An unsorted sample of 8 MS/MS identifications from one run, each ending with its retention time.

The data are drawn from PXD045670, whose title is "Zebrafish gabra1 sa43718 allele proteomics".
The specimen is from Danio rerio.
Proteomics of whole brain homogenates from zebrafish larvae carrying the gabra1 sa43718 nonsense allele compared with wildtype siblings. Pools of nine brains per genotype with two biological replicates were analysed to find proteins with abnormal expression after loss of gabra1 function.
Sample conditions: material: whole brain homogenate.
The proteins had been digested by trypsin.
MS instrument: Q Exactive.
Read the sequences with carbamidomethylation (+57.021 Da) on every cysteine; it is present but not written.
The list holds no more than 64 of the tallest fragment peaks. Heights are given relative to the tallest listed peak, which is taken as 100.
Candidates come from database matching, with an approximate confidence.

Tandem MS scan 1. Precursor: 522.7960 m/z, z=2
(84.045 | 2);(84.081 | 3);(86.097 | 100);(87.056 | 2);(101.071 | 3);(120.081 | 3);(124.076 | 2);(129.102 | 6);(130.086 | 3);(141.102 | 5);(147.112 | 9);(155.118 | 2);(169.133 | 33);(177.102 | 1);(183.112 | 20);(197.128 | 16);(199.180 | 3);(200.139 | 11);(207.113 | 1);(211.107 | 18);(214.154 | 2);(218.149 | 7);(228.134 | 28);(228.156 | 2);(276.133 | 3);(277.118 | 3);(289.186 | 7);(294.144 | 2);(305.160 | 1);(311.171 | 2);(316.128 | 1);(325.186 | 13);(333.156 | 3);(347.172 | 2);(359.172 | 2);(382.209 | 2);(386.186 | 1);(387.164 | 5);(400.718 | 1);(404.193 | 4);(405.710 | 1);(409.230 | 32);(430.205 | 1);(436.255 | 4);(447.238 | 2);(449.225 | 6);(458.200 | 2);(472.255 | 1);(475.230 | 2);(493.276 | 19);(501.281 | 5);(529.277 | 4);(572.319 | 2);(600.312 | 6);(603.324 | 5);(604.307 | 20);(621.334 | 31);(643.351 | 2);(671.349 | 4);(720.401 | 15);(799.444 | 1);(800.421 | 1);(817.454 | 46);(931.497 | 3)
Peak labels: 147.112 [y_1 +K] | 218.149 [y_2 +A] | 289.186 [y_3 +A] | 436.255 [y_4 +F] | 493.276 [y_5 +G] | 621.334 [y_6 +Q] | 311.171 [y_6^2+] | 720.401 [y_7 +V] | 817.454 [y_8 +P] | 409.230 [y_8^2+] | 931.497 [y_9 +N] | 228.134 [b_2 +IN] | 325.186 [b_3 +P] | 129.102 [y_1-H2O] | 130.086 [y_1-NH3] | 604.307 [y_6-NH3] | 800.421 [y_8-NH3] | 400.718 [y_8-NH3^2+] | 211.107 [b_2-NH3] | 200.139 [a_2] | 169.133 [int PV-CO] | 197.128 [int PV] | 276.133 [int GFA] | 333.156 [int QGF] | 347.172 [int GFAA] | 382.209 [int PVQG] | 404.193 [int QGFA] | 529.277 [int PVQGF] | 600.312 [int PVQGFA] | 84.045 [imm Q-NH3] | 84.081 [imm K-NH3] | 86.097 [imm L/I] | 87.056 [imm N] | 101.071 [imm Q] | 120.081 [imm F]
Candidates, best first:
  INPVQGFAAK [99%]
Retention time: 124.6 min

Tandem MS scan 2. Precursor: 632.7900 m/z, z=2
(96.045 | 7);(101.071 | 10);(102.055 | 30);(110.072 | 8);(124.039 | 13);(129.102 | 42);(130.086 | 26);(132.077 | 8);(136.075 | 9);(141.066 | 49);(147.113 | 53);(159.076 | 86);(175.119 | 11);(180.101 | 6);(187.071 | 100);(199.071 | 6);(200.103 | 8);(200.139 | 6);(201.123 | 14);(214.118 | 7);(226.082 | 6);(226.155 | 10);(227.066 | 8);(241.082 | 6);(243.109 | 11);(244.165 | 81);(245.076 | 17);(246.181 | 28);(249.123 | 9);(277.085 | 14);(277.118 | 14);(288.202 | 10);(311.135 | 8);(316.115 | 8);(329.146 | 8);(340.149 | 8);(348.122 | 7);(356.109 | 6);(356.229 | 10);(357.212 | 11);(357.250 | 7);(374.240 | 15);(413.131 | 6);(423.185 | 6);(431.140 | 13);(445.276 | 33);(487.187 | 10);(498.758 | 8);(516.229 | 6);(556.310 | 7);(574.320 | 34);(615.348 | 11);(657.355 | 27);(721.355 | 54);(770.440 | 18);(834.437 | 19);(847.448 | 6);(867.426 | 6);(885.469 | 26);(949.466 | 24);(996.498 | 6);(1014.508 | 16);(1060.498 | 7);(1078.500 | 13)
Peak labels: 147.113 [y_1 +K] | 246.181 [y_2 +V] | 374.240 [y_3 +Q] | 445.276 [y_4 +A] | 574.320 [y_5 +E] | 721.355 [y_6 +M(ox)] | 834.437 [y_7 +L] | 949.466 [y_8 +D] | 1078.500 [y_9 +E] | 187.071 [b_2 +GE] | 316.115 [b_3 +E] | 431.140 [b_4 +D] | 129.102 [y_1-H2O] | 130.086 [y_1-NH3] | 356.229 [y_3-H2O] | 357.212 [y_3-NH3] | 556.310 [y_5-H2O] | 657.355 [y_6-CH4SO] | 770.440 [y_7-CH4SO] | 885.469 [y_8-CH4SO] | 1014.508 [y_9-CH4SO] | 1060.498 [y_9-H2O] | 413.131 [b_4-H2O] | 159.076 [a_2] | 200.103 [int AQ] | 227.066 [int ED-H2O] | 245.076 [int ED] | 277.085 [int M(ox)E] | 311.135 [int EAQ-H2O] | 329.146 [int EAQ] | 348.122 [int M(ox)EA] | 101.071 [imm Q] | 102.055 [imm E]
Candidates, best first:
  GEEDLM(ox)EAQVK [99%]
Retention time: 102.5 min

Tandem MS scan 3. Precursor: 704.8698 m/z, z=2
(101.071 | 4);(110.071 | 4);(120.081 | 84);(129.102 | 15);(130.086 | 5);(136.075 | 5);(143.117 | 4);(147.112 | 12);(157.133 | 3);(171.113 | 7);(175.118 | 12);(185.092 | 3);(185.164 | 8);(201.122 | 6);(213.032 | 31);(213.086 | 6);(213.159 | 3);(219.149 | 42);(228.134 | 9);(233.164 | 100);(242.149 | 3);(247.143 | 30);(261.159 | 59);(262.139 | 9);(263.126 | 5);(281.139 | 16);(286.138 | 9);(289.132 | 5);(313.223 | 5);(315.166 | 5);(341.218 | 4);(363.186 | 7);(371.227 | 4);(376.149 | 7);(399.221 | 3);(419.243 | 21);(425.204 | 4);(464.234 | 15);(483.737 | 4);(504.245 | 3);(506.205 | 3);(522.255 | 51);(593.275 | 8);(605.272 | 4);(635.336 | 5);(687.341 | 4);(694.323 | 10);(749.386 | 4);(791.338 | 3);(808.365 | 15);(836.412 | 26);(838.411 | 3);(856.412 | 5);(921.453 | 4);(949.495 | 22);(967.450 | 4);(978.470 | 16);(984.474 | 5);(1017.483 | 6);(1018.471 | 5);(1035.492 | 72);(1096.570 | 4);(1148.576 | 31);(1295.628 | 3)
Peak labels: 147.112 [y_1 +K] | 363.186 [y_3 +SE] | 464.234 [y_4 +T] | 593.275 [y_5 +E] | 694.323 [y_6 +T] | 808.365 [y_7 +N] | 921.453 [y_8 +L] | 978.470 [y_9 +G] | 1035.492 [y_10 +G] | 1148.576 [y_11 +I] | 261.159 [b_2 +LF] | 129.102 [y_1-H2O] | 130.086 [y_1-NH3] | 791.338 [y_7-NH3] | 1017.483 [y_10-H2O] | 1018.471 [y_10-NH3] | 233.164 [a_2] | 143.117 [int IG-CO] | 171.113 [int IG] | 228.134 [int LN] | 341.218 [int IGGL] | 120.081 [imm F]
Candidates, best first:
  LFIGGLNTETSEK [99%]
Retention time: 147.9 min

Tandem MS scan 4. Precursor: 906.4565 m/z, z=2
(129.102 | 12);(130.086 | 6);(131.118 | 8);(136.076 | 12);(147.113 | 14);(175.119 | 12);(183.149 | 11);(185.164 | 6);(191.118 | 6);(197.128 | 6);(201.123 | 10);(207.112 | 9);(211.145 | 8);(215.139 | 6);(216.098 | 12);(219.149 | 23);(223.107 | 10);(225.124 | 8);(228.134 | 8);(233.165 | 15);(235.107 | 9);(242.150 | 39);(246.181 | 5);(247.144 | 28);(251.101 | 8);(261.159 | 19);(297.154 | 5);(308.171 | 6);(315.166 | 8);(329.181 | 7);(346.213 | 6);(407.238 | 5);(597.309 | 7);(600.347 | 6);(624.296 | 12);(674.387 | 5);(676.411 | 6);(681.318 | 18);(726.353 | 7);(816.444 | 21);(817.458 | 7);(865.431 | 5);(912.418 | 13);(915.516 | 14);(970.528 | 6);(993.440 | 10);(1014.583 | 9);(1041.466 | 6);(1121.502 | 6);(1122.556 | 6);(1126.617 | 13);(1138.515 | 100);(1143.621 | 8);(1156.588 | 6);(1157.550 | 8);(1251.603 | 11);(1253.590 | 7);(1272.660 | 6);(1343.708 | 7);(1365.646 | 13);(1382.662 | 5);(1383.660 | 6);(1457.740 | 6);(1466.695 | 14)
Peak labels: 175.119 [y_1 +R] | 597.309 [y_4 +FQF] | 726.353 [y_5 +E] | 912.418 [y_7 +GE] | 1041.466 [y_8 +E] | 1138.515 [y_9 +P] | 1251.603 [y_10 +L] | 1365.646 [y_11 +N] | 1466.695 [y_12 +T] | 247.144 [b_2 +FV] | 346.213 [b_3 +V] | 674.387 [b_6 +TNL] | 1121.502 [y_9-NH3] | 219.149 [a_2] | 297.154 [int VTN-H2O] | 315.166 [int VTN] | 329.181 [int TNL]
Candidates, best first:
  FVVTNLPEGEEFQFR [99%]
Retention time: 170.3 min

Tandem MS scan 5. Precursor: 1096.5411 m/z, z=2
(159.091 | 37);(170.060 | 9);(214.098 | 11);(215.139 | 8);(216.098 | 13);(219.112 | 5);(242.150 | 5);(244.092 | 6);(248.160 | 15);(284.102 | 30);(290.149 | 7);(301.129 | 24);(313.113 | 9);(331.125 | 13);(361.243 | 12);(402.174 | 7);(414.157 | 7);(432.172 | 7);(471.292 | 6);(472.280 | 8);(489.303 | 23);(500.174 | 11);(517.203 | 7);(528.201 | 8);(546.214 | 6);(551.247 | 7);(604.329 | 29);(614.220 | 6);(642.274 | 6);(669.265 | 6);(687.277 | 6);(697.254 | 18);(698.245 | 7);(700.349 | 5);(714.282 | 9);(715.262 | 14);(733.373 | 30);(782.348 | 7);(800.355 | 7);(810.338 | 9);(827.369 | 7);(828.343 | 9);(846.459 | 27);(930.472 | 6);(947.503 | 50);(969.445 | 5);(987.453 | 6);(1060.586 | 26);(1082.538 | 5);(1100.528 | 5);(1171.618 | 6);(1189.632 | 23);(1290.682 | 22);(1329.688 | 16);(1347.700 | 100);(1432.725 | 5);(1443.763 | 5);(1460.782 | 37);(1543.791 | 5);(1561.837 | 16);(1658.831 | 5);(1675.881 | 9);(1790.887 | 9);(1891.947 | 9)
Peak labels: 248.160 [y_2 +TK] | 361.243 [y_3 +L] | 489.303 [y_4 +Q] | 604.329 [y_5 +D] | 733.373 [y_6 +E] | 846.459 [y_7 +L] | 947.503 [y_8 +T] | 1060.586 [y_9 +I] | 1189.632 [y_10 +E] | 1290.682 [y_11 +T] | 1347.700 [y_12 +G] | 1460.782 [y_13 +L] | 1561.837 [y_14 +T] | 1675.881 [y_15 +N] | 1790.887 [y_16 +D] | 1891.947 [y_17 +T] | 301.129 [b_2 +WN] | 402.174 [b_3 +T] | 517.203 [b_4 +D] | 471.292 [y_4-H2O] | 472.280 [y_4-NH3] | 930.472 [y_8-NH3] | 1171.618 [y_10-H2O] | 1329.688 [y_12-H2O] | 1443.763 [y_13-NH3] | 1658.831 [y_15-NH3] | 284.102 [b_2-NH3] | 500.174 [b_4-NH3] | 614.220 [b_5-NH3] | 714.282 [b_6-H2O] | 715.262 [b_6-NH3] | 827.369 [b_7-H2O] | 828.343 [b_7-NH3] | 215.139 [int TL] | 216.098 [int NT] | 242.150 [int QL] | 244.092 [int DQ] | 313.113 [int NTD-H2O] | 331.125 [int NTD] | 432.172 [int TDNT] | 159.091 [imm W]
Candidates, best first:
  WNTDNTLGTEITLEDQLTK [99%]
Retention time: 171.0 min

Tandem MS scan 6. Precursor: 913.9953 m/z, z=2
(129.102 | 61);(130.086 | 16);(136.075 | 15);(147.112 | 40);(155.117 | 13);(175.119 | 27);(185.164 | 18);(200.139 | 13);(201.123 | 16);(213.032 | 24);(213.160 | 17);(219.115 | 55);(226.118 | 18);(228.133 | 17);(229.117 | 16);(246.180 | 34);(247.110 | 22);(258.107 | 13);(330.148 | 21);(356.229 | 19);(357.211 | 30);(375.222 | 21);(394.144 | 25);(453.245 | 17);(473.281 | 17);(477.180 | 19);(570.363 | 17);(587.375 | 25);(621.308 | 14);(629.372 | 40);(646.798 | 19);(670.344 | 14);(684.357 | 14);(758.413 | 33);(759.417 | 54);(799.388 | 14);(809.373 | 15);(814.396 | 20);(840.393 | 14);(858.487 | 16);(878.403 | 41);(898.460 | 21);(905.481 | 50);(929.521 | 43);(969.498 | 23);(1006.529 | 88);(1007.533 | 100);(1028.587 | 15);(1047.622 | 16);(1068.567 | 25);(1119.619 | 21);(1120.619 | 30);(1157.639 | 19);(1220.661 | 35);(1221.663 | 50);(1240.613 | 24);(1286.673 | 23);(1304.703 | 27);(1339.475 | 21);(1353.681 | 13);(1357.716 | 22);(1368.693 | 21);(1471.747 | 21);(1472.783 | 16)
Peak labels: 147.112 [y_1 +K] | 246.180 [y_2 +V] | 375.222 [y_3 +E] | 587.375 [y_5 +LV] | 759.417 [y_7 +GD] | 858.487 [y_8 +V] | 929.521 [y_9 +A] | 1028.587 [y_10 +V] | 1157.639 [y_11 +E] | 1286.673 [y_12 +E] | 1357.716 [y_13 +A] | 1471.747 [y_14 +N] | 356.229 [b_3 +KNI] | 670.344 [b_6 +NAE] | 799.388 [b_7 +E] | 898.460 [b_8 +V] | 969.498 [b_9 +A] | 1068.567 [b_10 +V] | 1240.613 [b_12 +GD] | 1353.681 [b_13 +L] | 129.102 [y_1-H2O] | 130.086 [y_1-NH3] | 357.211 [y_3-H2O] | 226.118 [b_2-NH3] | 453.245 [b_4-NH3] | 905.481 [prec-NH3^2+] | 228.133 [int AVG]
Candidates, best first:
  KNINAEEVAVGDLVEVK [99%]
Retention time: 153.4 min

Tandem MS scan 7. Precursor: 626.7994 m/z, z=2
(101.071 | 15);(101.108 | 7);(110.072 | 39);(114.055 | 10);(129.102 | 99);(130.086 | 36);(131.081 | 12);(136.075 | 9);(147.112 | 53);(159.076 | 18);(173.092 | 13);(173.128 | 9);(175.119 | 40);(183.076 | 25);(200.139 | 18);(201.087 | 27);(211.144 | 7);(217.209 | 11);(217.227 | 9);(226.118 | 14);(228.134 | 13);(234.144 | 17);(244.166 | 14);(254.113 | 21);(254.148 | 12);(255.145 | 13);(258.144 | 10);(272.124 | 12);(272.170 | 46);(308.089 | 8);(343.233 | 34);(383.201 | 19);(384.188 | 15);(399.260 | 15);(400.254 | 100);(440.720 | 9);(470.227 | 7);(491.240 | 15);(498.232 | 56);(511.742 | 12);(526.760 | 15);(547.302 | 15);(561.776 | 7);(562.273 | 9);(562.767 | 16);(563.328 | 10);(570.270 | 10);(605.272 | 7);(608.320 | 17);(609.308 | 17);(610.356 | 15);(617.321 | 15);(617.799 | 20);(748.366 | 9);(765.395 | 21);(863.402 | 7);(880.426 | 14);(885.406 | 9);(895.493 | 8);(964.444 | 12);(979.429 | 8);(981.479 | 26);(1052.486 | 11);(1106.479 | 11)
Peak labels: 147.112 [y_1 +K] | 765.395 [y_6] | 383.201 [y_6^2+] | 880.426 [y_7 +D] | 440.720 [y_7^2+] | 981.479 [y_8 +T] | 491.240 [y_8^2+] | 526.760 [y_9^2+ +A] | 570.270 [y_10^2+ +S] | 114.055 [b_1 +(ac)-A] | 201.087 [b_2 +S] | 272.124 [b_3 +A] | 1106.479 [b_10] | 129.102 [y_1-H2O] | 130.086 [y_1-NH3] | 258.144 [y_2-NH3] | 748.366 [y_6-NH3] | 863.402 [y_7-NH3] | 964.444 [y_8-NH3] | 183.076 [b_2-H2O] | 254.113 [b_3-H2O] | 173.092 [a_2] | 617.799 [prec-H2O^2+] | 101.071 [imm Q] | 101.108 [imm K] | 136.075 [imm Y]
Candidates, best first:
  (ac)-ASATDNRYGQK [99%]
Retention time: 82.6 min

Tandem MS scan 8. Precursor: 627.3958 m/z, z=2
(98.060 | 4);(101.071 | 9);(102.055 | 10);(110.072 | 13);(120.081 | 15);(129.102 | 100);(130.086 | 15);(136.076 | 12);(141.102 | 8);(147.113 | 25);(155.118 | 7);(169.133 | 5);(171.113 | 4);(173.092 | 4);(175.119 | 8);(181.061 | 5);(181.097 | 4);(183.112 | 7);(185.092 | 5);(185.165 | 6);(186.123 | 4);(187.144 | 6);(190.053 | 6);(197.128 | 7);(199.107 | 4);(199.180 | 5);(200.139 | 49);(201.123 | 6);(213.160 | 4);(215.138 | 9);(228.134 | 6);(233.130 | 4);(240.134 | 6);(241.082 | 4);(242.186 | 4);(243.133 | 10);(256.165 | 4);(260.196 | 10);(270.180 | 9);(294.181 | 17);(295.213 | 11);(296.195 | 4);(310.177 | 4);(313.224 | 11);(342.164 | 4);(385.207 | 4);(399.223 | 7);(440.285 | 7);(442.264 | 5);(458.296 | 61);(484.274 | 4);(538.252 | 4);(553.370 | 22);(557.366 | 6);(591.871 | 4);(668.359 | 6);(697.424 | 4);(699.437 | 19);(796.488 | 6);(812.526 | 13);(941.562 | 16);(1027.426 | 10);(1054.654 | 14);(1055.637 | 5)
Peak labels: 147.113 [y_1 +K] | 260.196 [y_2 +I] | 458.296 [y_4 +PT] | 557.366 [y_5 +V] | 699.437 [y_7 +AA] | 812.526 [y_8 +L] | 941.562 [y_9 +E] | 1054.654 [y_10 +L] | 591.871 [y_11^2+ +K] | 200.139 [b_2 +AK] | 313.224 [b_3 +L] | 442.264 [b_4 +E] | 697.424 [b_7 +LAA] | 796.488 [b_8 +V] | 129.102 [y_1-H2O] | 130.086 [y_1-NH3] | 242.186 [y_2-H2O] | 440.285 [y_4-H2O] | 183.112 [b_2-NH3] | 295.213 [b_3-H2O] | 296.195 [b_3-NH3] | 169.133 [int VP-CO] | 171.113 [int AV] | 181.097 [int PT-H2O] | 187.144 [int TI-CO] | 197.128 [int VP] | 199.107 [int PT] | 215.138 [int TI] | 243.133 [int LE] | 256.165 [int LAA] | 385.207 [int ELAA] | 102.055 [imm E]
Candidates, best first:
  AKLELAAVPTIK [99%]
Retention time: 142.3 min